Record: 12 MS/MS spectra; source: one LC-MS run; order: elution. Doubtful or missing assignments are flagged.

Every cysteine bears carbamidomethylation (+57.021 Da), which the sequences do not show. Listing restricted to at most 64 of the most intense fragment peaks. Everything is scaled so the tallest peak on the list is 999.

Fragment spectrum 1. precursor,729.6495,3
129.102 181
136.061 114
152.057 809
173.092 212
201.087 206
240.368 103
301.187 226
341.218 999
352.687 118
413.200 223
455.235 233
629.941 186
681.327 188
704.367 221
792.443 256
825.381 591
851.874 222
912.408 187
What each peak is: y3 +PPK (341.218), y6 +PEH (704.367), y6(2+) (352.687), b5 (455.235), b7 +PE (681.327), b9 +GS (825.381), b9(2+) (413.200), b10 +S (912.408), y1-18 (129.102)
Interpretation: GRGPSPEGSSSTESS[+79.9663]PEHPPK
Certainty: 0.55
Other contenders: GRGPSPEGSSS[+79.9663]TESSPEHPPK [0.15]; GRGPSPEGSSSTES[+79.9663]SPEHPPK [0.10]; GRGPSPEGSSST[+79.9663]ESSPEHPPK [0.05]
Too few site-determining ions to place the modification firmly.

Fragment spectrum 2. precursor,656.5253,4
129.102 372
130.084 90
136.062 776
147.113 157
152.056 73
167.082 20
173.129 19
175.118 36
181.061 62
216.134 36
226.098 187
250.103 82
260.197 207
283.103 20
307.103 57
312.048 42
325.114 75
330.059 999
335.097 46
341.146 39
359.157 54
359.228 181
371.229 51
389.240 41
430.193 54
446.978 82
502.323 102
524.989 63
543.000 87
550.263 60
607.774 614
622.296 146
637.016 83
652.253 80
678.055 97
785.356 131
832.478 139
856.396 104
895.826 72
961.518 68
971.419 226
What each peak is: y1 +K (147.113), y2 +L (260.197), y3 +E (389.240), y4 +I (502.323), y6(2+) +SK (359.228), y7 +D (832.478), y8 +E (961.518), y1-18 (129.102), y1-17 (130.084), y3-18 (371.229), b3-17 (283.103)
Interpretation: QNGS[+79.9663]NDSDRYSDNEEDSKIELK
Certainty: 0.30
Other contenders: QNGSNDS[+79.9663]DRYSDNEEDSKIELK [0.30]; QNGSNDSDRYS[+79.9663]DNEEDSKIELK [0.25]; QNGSNDSDRY[+79.9663]SDNEEDSKIELK [0.05]
Too few site-determining ions to place the modification firmly.

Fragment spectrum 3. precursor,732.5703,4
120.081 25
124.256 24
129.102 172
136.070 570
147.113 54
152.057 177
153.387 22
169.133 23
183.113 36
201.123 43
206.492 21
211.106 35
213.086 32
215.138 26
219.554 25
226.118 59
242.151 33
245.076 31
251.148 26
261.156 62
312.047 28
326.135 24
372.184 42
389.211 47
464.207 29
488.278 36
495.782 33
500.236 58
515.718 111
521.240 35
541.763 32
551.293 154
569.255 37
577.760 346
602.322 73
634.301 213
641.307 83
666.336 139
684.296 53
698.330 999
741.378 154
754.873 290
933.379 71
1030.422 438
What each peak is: y1 +K (147.113), y5 (634.301), b3 +AGI (242.151), b7 (741.378), b10(2+) +PPM[+15.9949] (541.763), b12(2+) +AQ (641.307), b13(2+) +N (698.330), b14(2+) +L (754.873), y1-18 (129.102), y8-98 (933.379), y9-98 (1030.422), y9-98(2+) (515.718), int. PD (213.086), int. PQ (226.118), int. DE (245.076), int. PQHH (500.236)
Interpretation: AGIPQHHPPM[+15.9949]AQNLQYPDDS[+79.9663]DDEKK
Certainty: 0.90
Precursor error: -2.5 ppm | Matched intensity: 56%

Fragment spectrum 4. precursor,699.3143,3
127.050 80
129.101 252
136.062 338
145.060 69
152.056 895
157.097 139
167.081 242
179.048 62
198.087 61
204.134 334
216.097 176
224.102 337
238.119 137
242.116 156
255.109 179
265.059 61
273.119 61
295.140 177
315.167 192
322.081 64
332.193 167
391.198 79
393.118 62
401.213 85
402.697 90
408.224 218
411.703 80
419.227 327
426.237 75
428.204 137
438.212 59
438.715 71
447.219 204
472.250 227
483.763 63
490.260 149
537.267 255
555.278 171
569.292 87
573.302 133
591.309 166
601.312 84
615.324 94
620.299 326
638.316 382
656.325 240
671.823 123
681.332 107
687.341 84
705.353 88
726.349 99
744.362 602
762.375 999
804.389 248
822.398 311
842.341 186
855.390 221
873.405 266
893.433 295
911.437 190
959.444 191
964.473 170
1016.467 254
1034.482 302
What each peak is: y2 +GK (204.134), y3 +Q (332.193), y4 +S (419.227), y5 +A (490.260), y6 +T (591.309), y7 +N (705.353), y8 +G (762.375), y11 +GSQ (1034.482), b2 +S[+79.9663]P (265.059), b3 +G (322.081), b4 +A (393.118), y1-18 (129.101), y3-17 (315.167), y4-18 (401.213), y5-18 (472.250), y6-18 (573.302), y7-18 (687.341), y8-18 (744.362), y9-17 (873.405), y11-18 (1016.467), y15-18(2+) (671.823), b2-98 (167.081), b3-98 (224.102), b4-98 (295.140), b5-98 (408.224), b6-98 (537.267), b7-98 (638.316), b9-98 (822.398), b10-98 (893.433), b11-98 (964.473), int. GS-18 (127.050), int. GS (145.060), int. SQ-18 (198.087), int. SQ (216.097), int. GSQ-18 (255.109), int. GSQ (273.119), int. PGALET (569.292)
Interpretation: S[+79.9663]PGALETPSAAGSQGNTASQGK
Certainty: 0.50
Other contenders: SPGALETPS[+79.9663]AAGSQGNTASQGK [0.35]; SPGALETPSAAGS[+79.9663]QGNTASQGK [0.05]
Too few site-determining ions to place the modification firmly.

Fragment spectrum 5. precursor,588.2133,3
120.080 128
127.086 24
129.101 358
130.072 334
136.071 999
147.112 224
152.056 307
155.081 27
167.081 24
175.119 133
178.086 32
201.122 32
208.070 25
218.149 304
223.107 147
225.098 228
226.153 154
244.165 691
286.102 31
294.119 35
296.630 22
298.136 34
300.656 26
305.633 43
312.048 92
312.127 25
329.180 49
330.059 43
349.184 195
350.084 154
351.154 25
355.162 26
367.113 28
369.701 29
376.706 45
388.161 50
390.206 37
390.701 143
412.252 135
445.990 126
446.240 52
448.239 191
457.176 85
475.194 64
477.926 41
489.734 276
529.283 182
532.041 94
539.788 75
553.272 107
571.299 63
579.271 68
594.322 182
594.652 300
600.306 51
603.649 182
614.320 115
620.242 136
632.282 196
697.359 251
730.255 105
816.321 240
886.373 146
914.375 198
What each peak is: y1 +K (147.112), y2 +A (218.149), y4 +TE (448.239), b3 +YSH (388.161), b4 +S (475.194), y1-18 (129.101), y2-17 (201.122), y3-18 (329.180), y6-98 (632.282), b5-18 (620.242), a2 (223.107)
Interpretation: YSHSYLS[+79.9663]DS[+79.9663]DTEAK
Certainty: 0.65
Other contenders: YSHS[+79.9663]YLSDS[+79.9663]DTEAK [0.10]; YSHSY[+79.9663]LSDS[+79.9663]DTEAK [0.05]
Too few site-determining ions to place the modification firmly.

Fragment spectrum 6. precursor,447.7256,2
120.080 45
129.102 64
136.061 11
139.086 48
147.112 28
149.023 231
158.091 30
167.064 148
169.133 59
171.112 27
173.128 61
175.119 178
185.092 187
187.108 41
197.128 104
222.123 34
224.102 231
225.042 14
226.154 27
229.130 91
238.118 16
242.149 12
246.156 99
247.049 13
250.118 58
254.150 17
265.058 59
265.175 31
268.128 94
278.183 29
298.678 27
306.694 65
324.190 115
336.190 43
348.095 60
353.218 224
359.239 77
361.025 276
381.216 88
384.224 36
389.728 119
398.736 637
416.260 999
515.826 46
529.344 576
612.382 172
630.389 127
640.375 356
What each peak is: y1 +R (175.119), y2 +A (246.156), y3 +I (359.239), y4 +G (416.260), y5 +L (529.344), y5(2+) (265.175), y6 +T (630.389), b2 +S[+79.9663]P (265.058), y1-17 (158.091), y2-17 (229.130), y6-18 (612.382), y6-18(2+) (306.694), b2-18 (247.049), b3-98 (268.128), b3-18 (348.095), b4-98 (381.216), p-98(2+) (398.736), int. LG (171.112), int. GIA (242.149)
Interpretation: S[+79.9663]PTLGIAR
Certainty: 0.90
Other contenders: SPT[+79.9663]LGIAR [0.10]
Too few site-determining ions to place the modification firmly.
Precursor error: -0.6 ppm | Matched intensity: 56%

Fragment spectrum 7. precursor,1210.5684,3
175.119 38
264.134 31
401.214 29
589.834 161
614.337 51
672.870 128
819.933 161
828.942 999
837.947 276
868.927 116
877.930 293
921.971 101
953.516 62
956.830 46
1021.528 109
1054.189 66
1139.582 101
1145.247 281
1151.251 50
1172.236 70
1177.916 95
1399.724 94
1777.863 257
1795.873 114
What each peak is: y1 +R (175.119), y3 +PE (401.214), y5 +GR (614.337), y8 +PLE (953.516), y10(2+) +PK (589.834), y15(2+) (877.930), y12-98(2+) (672.870), y15-98(2+) (828.942), y15-18(2+) (868.927), y17-98(2+) (921.971), b17-98 (1777.863), p-98(3+) (1177.916)
Interpretation: WGQPPS[+79.9663]PTPVPRPPDADPNTPS[+79.9663]PKPLEGRPER
Certainty: 0.55
Other contenders: WGQPPSPT[+79.9663]PVPRPPDADPNTPS[+79.9663]PKPLEGRPER [0.30]
Too few site-determining ions to place the modification firmly.

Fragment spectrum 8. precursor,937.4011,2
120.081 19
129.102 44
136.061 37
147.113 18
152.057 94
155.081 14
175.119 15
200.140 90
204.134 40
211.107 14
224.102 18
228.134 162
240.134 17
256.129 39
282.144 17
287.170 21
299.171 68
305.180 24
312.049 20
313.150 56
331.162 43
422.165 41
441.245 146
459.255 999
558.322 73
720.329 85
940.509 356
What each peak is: y1 +K (147.113), y2 +G (204.134), y3 +T (305.180), y5 +PG (459.255), y6 +V (558.322), y10 (940.509), b2 +NL (228.134), b3 +A (299.171), y1-18 (129.102), y3-18 (287.170), y5-18 (441.245), b2-17 (211.107), b3-17 (282.144), a2 (200.140), int. PG (155.081), int. PGT (256.129), int. PGTG (313.150)
Interpretation: NLATS[+79.9663]ADT[+79.9663]PPSTVPGTGK
Certainty: 0.45
Other contenders: NLAT[+79.9663]SADT[+79.9663]PPSTVPGTGK [0.30]; NLAT[+79.9663]S[+79.9663]ADTPPSTVPGTGK [0.10]
Too few site-determining ions to place the modification firmly.

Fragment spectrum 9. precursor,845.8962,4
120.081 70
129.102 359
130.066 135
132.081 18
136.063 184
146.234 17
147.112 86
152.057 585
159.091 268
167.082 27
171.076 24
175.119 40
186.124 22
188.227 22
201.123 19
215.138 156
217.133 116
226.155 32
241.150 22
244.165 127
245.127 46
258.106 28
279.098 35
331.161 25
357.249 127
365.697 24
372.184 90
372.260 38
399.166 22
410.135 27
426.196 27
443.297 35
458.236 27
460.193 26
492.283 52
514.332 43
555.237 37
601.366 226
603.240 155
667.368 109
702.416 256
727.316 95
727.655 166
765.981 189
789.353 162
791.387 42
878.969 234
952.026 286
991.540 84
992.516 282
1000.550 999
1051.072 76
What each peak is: y1 +K (147.112), y2 +P (244.165), y3 +K (372.260), y4 +A (443.297), y5 +A (514.332), y6 +S (601.366), y7 +T (702.416), y17(2+) (952.026), y18(2+) +P (1000.550), y18(3+) (667.368), y19(2+) +T (1051.072), y1-18 (129.102), y2-18 (226.155), y18-18(2+) (991.540), b4-98 (372.184), int. TSAA (331.161), immonium W (159.091)
Interpretation: SKSS[+79.9663]PTS[+79.9663]PTSCTPPPRPPVLEEWTSAAKPK
Certainty: 0.30
Other contenders: SKS[+79.9663]SPTS[+79.9663]PTSCTPPPRPPVLEEWTSAAKPK [0.10]; S[+79.9663]KSSPTS[+79.9663]PTSCTPPPRPPVLEEWTSAAKPK [0.10]; SKSS[+79.9663]PTSPTS[+79.9663]CTPPPRPPVLEEWTSAAKPK [0.10]
Too few site-determining ions to place the modification firmly.

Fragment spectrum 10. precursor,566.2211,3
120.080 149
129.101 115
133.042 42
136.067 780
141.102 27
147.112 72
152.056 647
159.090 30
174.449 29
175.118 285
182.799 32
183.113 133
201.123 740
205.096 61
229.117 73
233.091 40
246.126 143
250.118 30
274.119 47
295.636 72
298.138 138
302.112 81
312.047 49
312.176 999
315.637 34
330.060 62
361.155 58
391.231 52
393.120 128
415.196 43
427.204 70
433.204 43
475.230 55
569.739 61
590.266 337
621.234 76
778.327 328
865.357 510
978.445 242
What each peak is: y1 +R (175.118), y2 +H (312.176), y3 +D (427.204), y4 +Y (590.266), y4(2+) (295.636), y5(2+) +M (361.155), y6 +G (778.327), y7 +S (865.357), y8 +L (978.445), y9(2+) +C (569.739), b2 +DL (229.117), b3-98 (298.138), b5-98 (621.234), a2 (201.123), int. CL-28 (246.126), int. CL (274.119), immonium C(cam) (133.042)
Interpretation: DLS[+79.9663]YCLSGMYDHR
Certainty: 0.98
Precursor error: -0.5 ppm | Matched intensity: 61%

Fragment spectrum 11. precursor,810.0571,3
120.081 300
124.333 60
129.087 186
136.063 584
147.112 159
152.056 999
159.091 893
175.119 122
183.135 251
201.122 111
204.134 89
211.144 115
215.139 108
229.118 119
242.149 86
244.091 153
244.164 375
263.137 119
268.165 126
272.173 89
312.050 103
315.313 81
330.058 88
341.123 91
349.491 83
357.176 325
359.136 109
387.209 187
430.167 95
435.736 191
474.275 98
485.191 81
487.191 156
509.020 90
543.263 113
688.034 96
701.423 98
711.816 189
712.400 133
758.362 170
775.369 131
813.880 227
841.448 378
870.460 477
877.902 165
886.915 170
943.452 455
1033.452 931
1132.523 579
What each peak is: y1 +K (147.112), y2 +P (244.164), y13(2+) (758.362), y15(2+) +EQ (886.915), y16(2+) +L (943.452), b2 +ID (229.118), b3 +Q (357.176), y8-98 (841.448), y14-17(2+) (813.880), y15-18(2+) (877.902), b19-18(2+) (1132.523), a2 (201.122), immonium W (159.091)
Interpretation: IDQWLEQYTQAIETAGRT[+79.9663]PK
Certainty: 0.75
Other contenders: IDQWLEQYTQAIET[+79.9663]AGRTPK [0.15]
Too few site-determining ions to place the modification firmly.

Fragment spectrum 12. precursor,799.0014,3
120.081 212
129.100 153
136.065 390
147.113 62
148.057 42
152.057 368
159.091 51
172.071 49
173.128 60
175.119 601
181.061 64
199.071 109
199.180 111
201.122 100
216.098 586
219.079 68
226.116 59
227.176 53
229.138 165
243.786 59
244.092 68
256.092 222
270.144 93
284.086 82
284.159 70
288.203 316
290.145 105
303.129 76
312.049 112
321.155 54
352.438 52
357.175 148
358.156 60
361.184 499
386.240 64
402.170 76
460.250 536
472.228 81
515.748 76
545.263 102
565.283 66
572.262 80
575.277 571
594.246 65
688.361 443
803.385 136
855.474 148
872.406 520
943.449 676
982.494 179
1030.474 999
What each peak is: y1 +R (175.119), y2 +D (290.145), y3 +A (361.184), y4 +V (460.250), y5 +D (575.277), y6 +L (688.361), y7 +D (803.385), b2 +SQ (216.098), b3 +S (303.129), y8-98 (872.406), y9-98 (943.449), y9-98(2+) (472.228), y10-98 (1030.474), b2-17 (199.071), b6-18 (572.262), int. GN (172.071), int. SL-28 (173.128), int. LL-28 (199.180), int. SL (201.122), int. MS (219.079), int. LL (227.176)
Interpretation: SQSSSLLDM[+15.9949]GNMSAS[+79.9663]DLDVADR
Certainty: 0.99
Precursor error: +4.5 ppm | Matched intensity: 64%

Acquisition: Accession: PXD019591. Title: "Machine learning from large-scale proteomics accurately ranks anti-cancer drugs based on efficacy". Material from Homo sapiens was analysed. Recorded for this sample: material: cancer cell line. Digestion enzyme: trypsin. Acquisition was done on Q Exactive Plus.